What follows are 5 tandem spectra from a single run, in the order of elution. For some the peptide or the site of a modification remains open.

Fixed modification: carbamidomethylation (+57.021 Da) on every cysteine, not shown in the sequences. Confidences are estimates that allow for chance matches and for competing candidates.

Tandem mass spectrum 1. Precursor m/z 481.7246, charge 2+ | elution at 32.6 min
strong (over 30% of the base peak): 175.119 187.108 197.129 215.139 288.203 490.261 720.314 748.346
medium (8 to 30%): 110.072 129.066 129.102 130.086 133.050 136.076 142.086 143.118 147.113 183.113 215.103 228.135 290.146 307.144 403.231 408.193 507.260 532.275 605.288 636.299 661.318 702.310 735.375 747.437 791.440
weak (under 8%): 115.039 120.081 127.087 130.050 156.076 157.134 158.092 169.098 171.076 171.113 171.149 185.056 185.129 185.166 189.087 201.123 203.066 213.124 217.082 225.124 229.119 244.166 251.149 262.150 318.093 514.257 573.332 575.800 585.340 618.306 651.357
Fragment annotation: y1 175.119; y2 288.203; y3 403.231; y4 532.275; y5 661.318; y6 748.346; b2 215.103; y1-17 158.092; y4-18 514.257; a2 187.108
Ranking:
#1 DVSEEDLR, probability 95%
Intensity explained: 37% | Source protein: RRM domain-containing protein (LOC101268517, A0A3Q7ICW3) | Precursor neutral mass: 961.435 Da

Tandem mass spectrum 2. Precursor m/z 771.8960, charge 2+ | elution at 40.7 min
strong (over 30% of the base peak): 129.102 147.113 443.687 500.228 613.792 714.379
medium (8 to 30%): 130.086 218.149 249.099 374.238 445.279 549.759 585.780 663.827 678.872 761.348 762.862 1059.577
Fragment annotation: nothing assigned
Ranking: unknown
Precursor neutral mass: 1541.777 Da

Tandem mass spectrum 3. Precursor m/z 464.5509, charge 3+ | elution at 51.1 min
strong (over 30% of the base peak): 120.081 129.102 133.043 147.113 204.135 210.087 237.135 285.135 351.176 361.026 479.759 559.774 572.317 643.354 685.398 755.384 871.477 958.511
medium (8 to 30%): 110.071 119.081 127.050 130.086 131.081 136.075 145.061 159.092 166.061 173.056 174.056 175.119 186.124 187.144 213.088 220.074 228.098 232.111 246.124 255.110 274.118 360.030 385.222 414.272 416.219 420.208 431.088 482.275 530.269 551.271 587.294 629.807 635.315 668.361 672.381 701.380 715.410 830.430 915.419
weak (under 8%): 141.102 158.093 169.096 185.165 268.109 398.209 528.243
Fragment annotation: nothing assigned
Ranking: unknown
Precursor neutral mass: 1390.631 Da

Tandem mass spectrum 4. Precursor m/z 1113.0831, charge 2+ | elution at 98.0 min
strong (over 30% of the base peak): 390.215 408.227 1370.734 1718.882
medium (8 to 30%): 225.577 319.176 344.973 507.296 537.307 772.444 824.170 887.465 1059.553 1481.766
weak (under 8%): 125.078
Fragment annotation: nothing assigned
Ranking: unidentified
Precursor neutral mass: 2224.152 Da

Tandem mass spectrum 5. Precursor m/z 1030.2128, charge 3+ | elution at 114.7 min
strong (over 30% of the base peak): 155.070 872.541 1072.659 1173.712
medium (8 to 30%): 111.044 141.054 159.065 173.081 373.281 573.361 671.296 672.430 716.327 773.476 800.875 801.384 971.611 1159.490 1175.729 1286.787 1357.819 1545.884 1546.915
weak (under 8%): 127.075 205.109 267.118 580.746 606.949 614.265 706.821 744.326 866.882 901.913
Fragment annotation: y3 373.281; y5 573.361; y6 672.430; y7 773.476; y8 872.541; y9 971.611; y10 1072.659; y11 1173.712; y12 1286.787; y13 1357.819; y15 1545.884; b9 1159.490; b14^2 800.875; b16^2 901.913; b11-18^2 671.296; b12-18^2 706.821; a2 267.118; b14^2 iso1 801.384
Ranking:
#1 YMQQHNEVELSALGMAITTVVTVAEILK, probability 90%
Intensity explained: 60% | Source protein: DNA/RNA-binding protein Alba-like domain-containing protein (A0A3Q7EM92) | Precursor neutral mass: 3087.617 Da

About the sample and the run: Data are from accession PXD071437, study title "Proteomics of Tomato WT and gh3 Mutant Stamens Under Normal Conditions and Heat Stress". Organism of origin: Solanum lycopersicum. Stamens ground, lysed in SDT buffer, FASP tryptic digestion, nano-UPLC coupled to Q Exactive Plus orbitrap mass spectrometer. Experimental condition: strain: Micro-Tom; material: stamens from 10 mm floral buds. The digest was prepared with trypsin.